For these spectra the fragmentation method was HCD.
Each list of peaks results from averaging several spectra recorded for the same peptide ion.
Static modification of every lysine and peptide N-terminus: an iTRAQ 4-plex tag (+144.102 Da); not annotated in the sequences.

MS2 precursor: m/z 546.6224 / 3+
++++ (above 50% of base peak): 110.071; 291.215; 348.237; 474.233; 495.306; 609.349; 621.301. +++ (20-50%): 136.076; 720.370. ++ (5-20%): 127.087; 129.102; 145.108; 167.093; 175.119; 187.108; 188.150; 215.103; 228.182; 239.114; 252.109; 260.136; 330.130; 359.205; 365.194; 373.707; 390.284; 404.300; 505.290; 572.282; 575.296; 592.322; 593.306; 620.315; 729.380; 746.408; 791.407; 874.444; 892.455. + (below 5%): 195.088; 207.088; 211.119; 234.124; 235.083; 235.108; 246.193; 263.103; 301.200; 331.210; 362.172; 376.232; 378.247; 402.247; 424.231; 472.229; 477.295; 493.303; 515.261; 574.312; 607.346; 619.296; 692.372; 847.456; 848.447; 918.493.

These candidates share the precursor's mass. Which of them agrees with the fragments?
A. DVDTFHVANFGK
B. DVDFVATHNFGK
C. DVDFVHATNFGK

Chosen: B (DVDFVATHNFGK). Matching b and y ions: 10 for A, 18 for B and 12 for C.

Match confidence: confident, 99%
Ion assignments: y1 (291.215); y2 (348.237); y3 (495.306); y4 (609.349); y5 (746.408); y5++ (373.707); y6 (847.456); y6++ (424.231); y7 (918.493); b1 (260.136); b2 (359.205); b3 (474.233); b4 (621.301); b5 (720.370); b6 (791.407); b7 (892.455); b8++ (515.261); b9++ (572.282); y3-H2O (477.295); y4-NH3 (592.322); y5-NH3 (729.380); y5-NH3++ (365.194); b7-H2O (874.444); a2 (331.210); a4 (593.306); a5 (692.372); int. VD-CO (187.108); int. TH-CO (211.119); int. VD (215.103); int. DF-CO (235.108); int. TH (239.114); int. HN (252.109); int. DF (263.103); int. VDF (362.172); imm H (110.071); cleaved tag (145.108); y6 isotope (848.447)